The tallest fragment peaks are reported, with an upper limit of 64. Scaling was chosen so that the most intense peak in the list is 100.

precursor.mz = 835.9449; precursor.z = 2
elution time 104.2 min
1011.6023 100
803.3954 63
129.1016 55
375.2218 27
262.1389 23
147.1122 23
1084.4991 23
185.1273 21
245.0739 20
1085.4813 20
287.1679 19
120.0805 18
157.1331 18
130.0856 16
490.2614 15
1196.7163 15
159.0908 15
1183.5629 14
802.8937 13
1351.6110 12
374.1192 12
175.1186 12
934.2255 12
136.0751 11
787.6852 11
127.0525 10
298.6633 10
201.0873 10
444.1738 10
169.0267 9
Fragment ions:
129.10	y(1)-H2O
130.09	y(1)-NH3
147.11	y(1)
245.07	b(2)
262.14	y(2)
287.17	internal-TGK
374.12	b(3)
375.22	y(3)
1011.60	y(9)
1084.50	b(10)
1183.56	b(11)
1196.72	y(11)
Candidate sequences:
#1 DEETGKPLVDVILDK (99%)
Modified residues: none
Monoisotopic mass: 1669.8774 Da
Precursor error: -1.3 ppm
Matched intensity: 54%
Protein match: 6-phosphogluconate dehydrogenase, decarboxylating (BATR1942_10240, A0ABN3ZBJ5)
Residues: 242-256
Observed mass: 1669.875 Da
Order not fixed by the main ion series: D1-E2, G5-K6, P7-D10

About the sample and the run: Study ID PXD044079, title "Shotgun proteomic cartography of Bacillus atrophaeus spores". Material from Bacillus atrophaeus ATCC 9372 was analysed. Recorded for this sample: strain: ATCC 9372; material: spores; extract: SDS-PAGE single band, trypsin digest. The enzyme used for digestion was trypsin. These spectra were measured on Q Exactive HF.